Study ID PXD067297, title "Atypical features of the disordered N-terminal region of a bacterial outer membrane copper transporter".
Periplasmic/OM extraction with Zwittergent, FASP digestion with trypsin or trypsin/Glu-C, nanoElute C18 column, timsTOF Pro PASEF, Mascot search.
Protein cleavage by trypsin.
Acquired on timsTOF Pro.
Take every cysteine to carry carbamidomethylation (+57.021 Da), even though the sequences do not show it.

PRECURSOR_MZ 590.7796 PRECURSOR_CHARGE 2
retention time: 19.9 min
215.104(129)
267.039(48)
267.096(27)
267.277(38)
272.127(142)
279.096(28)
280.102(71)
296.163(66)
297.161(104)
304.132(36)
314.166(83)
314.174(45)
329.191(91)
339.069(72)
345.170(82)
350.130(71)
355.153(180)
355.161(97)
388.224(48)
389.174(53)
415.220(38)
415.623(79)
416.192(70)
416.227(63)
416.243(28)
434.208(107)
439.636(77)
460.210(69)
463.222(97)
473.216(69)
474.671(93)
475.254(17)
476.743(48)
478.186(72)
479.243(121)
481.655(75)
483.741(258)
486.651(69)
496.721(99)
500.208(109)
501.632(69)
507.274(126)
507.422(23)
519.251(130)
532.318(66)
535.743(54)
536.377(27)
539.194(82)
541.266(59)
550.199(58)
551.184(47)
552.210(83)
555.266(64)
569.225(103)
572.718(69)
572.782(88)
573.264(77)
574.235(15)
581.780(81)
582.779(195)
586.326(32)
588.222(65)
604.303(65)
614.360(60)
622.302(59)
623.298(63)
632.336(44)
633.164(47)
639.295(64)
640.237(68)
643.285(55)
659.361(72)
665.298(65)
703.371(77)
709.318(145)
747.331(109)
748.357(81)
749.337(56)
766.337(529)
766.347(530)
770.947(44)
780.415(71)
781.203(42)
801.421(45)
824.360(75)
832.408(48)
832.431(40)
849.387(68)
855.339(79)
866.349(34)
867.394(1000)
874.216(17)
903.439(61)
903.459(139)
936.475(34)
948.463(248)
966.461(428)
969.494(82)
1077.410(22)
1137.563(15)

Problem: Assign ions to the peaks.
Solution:
- 507.274: y4
- 622.302: y5 +D
- 709.318: y6 +S
- 355.161: y6++
- 766.347: y7 +G
- 867.394: y8 +T
- 434.208: y8++
- 966.461: y9 +V
- 483.741: y9++
- 215.104: b2 +N[Deamidated]V
- 314.174: b3 +V
- 415.220: b4 +T
- 749.337: y7-NH3
- 849.387: y8-H2O
- 948.463: y9-H2O
- 296.163: b3-H2O
- 541.266: b6-H2O
- 581.780: parent-H2O++

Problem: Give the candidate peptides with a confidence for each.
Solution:
* N[Deamidated]VVTGSDGQFR - 95%

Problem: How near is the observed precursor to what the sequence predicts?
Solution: By calculation the m/z is 590.7833, which means an error of -6.2 ppm.